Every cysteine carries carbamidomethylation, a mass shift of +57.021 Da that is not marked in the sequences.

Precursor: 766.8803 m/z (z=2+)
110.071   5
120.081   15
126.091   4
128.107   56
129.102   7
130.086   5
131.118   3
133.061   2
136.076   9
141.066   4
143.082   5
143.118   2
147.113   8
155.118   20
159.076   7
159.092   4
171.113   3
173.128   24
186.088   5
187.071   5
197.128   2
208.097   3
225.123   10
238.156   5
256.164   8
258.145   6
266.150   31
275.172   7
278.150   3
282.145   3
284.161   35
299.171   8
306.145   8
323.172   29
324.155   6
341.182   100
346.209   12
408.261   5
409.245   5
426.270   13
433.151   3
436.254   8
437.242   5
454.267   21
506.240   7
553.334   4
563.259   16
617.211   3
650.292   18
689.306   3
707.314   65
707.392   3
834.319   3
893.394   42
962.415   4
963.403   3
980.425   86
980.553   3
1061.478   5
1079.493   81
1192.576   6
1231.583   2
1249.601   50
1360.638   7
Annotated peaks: a1 = 128.107; y1-H2O = 129.102; y1-NH3 = 130.086; internal-GI-CO = 143.118; y1 = 147.113; Imm-W = 159.092; internal-GI = 171.113; internal-QG = 186.088; a2 = 256.164; y2-NH3 = 258.145; b2-H2O = 266.150; y2 = 275.172; b2 = 284.161; internal-QGI = 299.171; b3-H2O = 323.172; b3-NH3 = 324.155; b3 = 341.182; y3 = 346.209; a4 = 426.270; b4-H2O = 436.254; b4-NH3 = 437.242; b4 = 454.267; y4 = 506.240; b5 = 553.334; y5 = 563.259; y6 = 650.292; y7-H2O = 689.306; y7 = 707.314; y8 = 893.394; y9-H2O = 962.415; y9-NH3 = 963.403; y9 = 980.425; y10-H2O = 1061.478; y10 = 1079.493; y11 = 1192.576; y12-H2O = 1231.583; y12 = 1249.601; y13-NH3 = 1360.638
Interpretation: (+42.01)-LQGIVSWGSGCAQK
Estimated probability: 45%
Observed mass: 1531.746 Da

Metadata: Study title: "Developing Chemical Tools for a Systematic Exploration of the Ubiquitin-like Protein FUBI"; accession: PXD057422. Organism: Homo sapiens. Experimental condition: strain: HEK293T; material: cell lysate pulldown; extract: neutravidin affinity pulldown. Protease: trypsin. Tandem mass spectra were obtained on Orbitrap Exploris 480. Charge deconvolution was applied to those fragments whose charge was readable.